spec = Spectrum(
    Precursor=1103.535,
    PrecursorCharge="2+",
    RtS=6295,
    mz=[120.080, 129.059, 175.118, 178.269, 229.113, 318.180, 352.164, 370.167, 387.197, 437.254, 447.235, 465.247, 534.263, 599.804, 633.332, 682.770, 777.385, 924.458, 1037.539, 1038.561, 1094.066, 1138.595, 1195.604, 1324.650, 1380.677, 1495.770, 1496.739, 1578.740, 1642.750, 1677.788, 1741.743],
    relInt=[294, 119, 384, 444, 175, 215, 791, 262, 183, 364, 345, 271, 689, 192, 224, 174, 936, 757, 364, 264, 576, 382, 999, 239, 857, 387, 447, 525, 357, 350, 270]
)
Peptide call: FGFIVM(+15.99)DGQGTLFGSVSGNTR
How sure: 0.99
Modified residues: oxidation on M6 | Elemental formula: C97H148N26O31S | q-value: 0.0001 | Measured neutral mass: 2205.055 Da | Order not shown by the fragments: F1-F3, M6-D7, G8-Q9, G14-S15, G18-T20
Annotation: y1 = 175.118, y4 = 447.235, y5 = 534.263, y6 = 633.332, y8 = 777.385, y9 = 924.458, y10 = 1037.539, y11 = 1138.595, y12 = 1195.604, y14 = 1380.677, y16 = 1642.750, b3 = 352.164, b4 = 465.247, a4 = 437.254, int GFI = 318.180, F immonium = 120.080

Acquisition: Sample conditions: organism: Saccharomyces cerevisiae. Cleaved with trypsin. The spectra were recorded with HCD fragmentation.